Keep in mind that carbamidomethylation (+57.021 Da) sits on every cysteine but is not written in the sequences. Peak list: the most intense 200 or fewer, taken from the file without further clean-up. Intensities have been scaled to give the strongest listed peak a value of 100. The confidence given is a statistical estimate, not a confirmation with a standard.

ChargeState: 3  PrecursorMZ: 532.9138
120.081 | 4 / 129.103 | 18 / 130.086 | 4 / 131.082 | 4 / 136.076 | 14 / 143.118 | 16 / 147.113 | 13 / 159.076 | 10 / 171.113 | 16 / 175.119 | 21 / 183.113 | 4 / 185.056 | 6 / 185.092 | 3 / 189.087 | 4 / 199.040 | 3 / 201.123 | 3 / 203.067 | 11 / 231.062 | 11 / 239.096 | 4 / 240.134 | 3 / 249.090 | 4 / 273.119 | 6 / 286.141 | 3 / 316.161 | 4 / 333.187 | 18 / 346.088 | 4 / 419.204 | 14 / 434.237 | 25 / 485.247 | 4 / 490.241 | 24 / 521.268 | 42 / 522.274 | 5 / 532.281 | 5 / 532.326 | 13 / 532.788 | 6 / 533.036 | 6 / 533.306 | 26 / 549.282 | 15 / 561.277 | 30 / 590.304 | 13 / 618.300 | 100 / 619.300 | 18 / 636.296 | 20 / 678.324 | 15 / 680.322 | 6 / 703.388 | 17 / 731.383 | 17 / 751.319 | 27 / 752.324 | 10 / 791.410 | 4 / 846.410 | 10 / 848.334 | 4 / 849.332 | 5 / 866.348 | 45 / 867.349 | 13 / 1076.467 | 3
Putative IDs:
1. RFDAAGLDDDSTGTR: secure, 99%
Mods: none
Calculated monoisotopic mass: 1595.7176 Da
Intensity explained: 74%
Organism: Mus musculus
Measured neutral mass: 1595.720 Da
Fragment ions: 618.300 = b6, 866.348 = y8, 521.268 = y5, 561.277 = b5, 751.319 = y7, 434.237 = y4, 490.241 = b4, 175.119 = y1, 636.296 = y6, 619.300 = b6 M+1, 333.187 = y3, 731.383 = b7, 703.388 = a7, 143.118 = internal-GL-CO, 171.113 = internal-GL, 419.204 = b3, 867.349 = y8 M+1, 590.304 = a6, 203.067 = internal-DS, 231.062 = internal-DD, 846.410 = b8, 752.324 = y7 M+1, 185.056 = internal-DS-H2O, 522.274 = y5 M+1, 848.334 = y8-H2O, 346.088 = internal-DDD, 120.081 = immonium F, 316.161 = y3-NH3, 189.087 = internal-ST, 1076.467 = b10, 286.141 = internal-GLD
Probably co-isolated: TGNLETCLR, charge 2, m/z 532.26; its peaks: 159.076 = b2, 273.119 = b3, 549.282 = y4, 678.324 = y5, 791.410 = y6

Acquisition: The sample derives from Mus musculus. The sample: strain: mHippoE-2; material: hippocampal cell line lysate; extract: RNA pulldown, streptavidin-agarose, biotin elution. The proteins had been digested by trypsin. Spectrometer: Q Exactive HF.